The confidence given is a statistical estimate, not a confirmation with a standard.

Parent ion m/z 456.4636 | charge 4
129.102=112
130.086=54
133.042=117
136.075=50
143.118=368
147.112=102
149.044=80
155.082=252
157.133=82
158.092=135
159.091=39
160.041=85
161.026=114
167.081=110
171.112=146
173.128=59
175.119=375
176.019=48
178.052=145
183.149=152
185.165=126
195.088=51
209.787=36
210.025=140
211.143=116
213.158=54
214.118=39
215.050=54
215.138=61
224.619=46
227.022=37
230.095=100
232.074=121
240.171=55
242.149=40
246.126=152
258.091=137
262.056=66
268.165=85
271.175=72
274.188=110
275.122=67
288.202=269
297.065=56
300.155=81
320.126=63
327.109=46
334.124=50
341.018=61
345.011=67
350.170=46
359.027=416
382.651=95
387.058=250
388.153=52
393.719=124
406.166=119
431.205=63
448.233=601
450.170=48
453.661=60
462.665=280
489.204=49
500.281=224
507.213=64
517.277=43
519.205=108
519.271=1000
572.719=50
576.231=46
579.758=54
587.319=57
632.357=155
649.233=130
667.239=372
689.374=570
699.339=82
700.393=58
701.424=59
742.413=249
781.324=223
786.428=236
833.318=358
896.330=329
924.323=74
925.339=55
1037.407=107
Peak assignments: 175.119 y_1 +R, 288.202 y_2 +L, 448.233 y_3 +C[Carbamidomethyl], 224.619 y_3 2+, 519.271 y_4 +A, 632.357 y_5 +L, 689.374 y_6 +G, 786.428 y_7 +P, 393.719 y_7 2+, 406.166 b_3 +MHH, 507.213 b_4 +T, 667.239 b_5 +C[Carbamidomethyl], 334.124 b_5 2+, 382.651 b_6 2+ +P, 924.323 b_7 +C[Carbamidomethyl], 462.665 b_7 2+, 1037.407 b_8 +L, 519.205 b_8 2+, 158.092 y_1-NH3, 271.175 y_2-NH3, 431.205 y_3-NH3, 388.153 b_3-H2O, 489.204 b_4-H2O, 649.233 b_5-H2O, 453.661 b_7-H2O 2+, 896.330 a_7, 143.118 internal GL-CO, 155.082 internal PG, 171.112 internal GL, 183.149 internal LP-CO, 211.143 internal LP, 230.095 internal C[Carbamidomethyl]P-CO, 232.074 internal AC[Carbamidomethyl], 242.149 internal GLA, 258.091 internal C[Carbamidomethyl]P, 268.165 internal LPG, 275.122 internal HH, 133.042 immonium C(cam)
Plausible peptides:
  MHHTC[Carbamidomethyl]PC[Carbamidomethyl]LPGLAC[Carbamidomethyl]LR: 99%
Precursor mass error: -0.3 ppm | Explained intensity: 60% | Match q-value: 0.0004 | Source protein: Prokineticin-2 (Prok2, Q9QXU7) | Residues: 102-116 | Order not fixed by the main ion series: M1-H3

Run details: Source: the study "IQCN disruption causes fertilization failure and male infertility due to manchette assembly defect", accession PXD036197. The sample was prepared from Mus musculus. The study examines how loss of the IQ-motif protein IQCN causes sperm head defects and fertilization failure. Calmodulin was immunoprecipitated from testes of wild-type and Iqcn knockout mice (two per group) and co-precipitated proteins were quantified label-free by LC-MS to find calmodulin-binding proteins altered by IQCN loss. Experimental condition: strain: C57BL/6J; material: testis; time: 8 weeks of age; extract: calmodulin immunoprecipitation eluate. The protein sample was treated with trypsin for digestion. Data were collected on Q Exactive HF. Fragment peaks have been charge-reduced to 1+ wherever their charge could be determined.